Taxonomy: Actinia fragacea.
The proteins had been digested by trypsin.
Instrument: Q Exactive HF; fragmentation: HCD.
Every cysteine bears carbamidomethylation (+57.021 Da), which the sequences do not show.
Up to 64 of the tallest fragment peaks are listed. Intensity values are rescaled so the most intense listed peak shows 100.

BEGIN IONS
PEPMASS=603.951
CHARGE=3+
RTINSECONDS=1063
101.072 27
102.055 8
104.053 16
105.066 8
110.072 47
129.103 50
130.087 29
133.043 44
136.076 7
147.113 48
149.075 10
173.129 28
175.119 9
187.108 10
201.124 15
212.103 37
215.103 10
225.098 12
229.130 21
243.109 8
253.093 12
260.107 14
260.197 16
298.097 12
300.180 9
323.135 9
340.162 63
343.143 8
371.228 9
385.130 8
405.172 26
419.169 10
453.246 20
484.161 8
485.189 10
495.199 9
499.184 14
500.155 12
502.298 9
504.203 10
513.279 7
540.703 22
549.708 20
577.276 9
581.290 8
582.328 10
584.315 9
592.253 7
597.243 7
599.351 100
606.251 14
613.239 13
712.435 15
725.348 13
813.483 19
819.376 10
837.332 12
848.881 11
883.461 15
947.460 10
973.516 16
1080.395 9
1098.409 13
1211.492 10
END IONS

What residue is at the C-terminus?
Lysine, i.e. K.

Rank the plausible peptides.
LSCHDSHCTLPNQIK
Chance of being right: 99%

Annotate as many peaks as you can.
599.351 → y5
340.162 → int(PNQ)
129.103 → y1-H2O
147.113 → y1
110.072 → immonium H
133.043 → immonium C(cam)
212.103 → int(PN)
130.087 → y1-NH3
173.129 → a2
101.072 → immonium Q
540.703 → b9-H2O 2+
549.708 → b9 2+
453.246 → int(LPNQ)
813.483 → y7
973.516 → y8
260.197 → y2
201.124 → b2
712.435 → y6
606.251 → b10 2+
499.184 → b8 2+
1098.409 → b9
725.348 → y12 2+
613.239 → b5
225.098 → int(SH)
253.093 → int(HD)
837.332 → b7
500.155 → int(SCHD)
298.097 → int(CH)
848.881 → y14 2+
582.328 → y5-NH3
419.169 → b7 2+
1211.492 → b10
502.298 → y4
371.228 → y3-NH3
1080.395 → b9-H2O
300.180 → y5 2+
343.143 → b3-H2O
243.109 → int(NQ)
385.130 → int(SCH)
597.243 → b10-H2O 2+

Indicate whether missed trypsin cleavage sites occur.
Count: 0.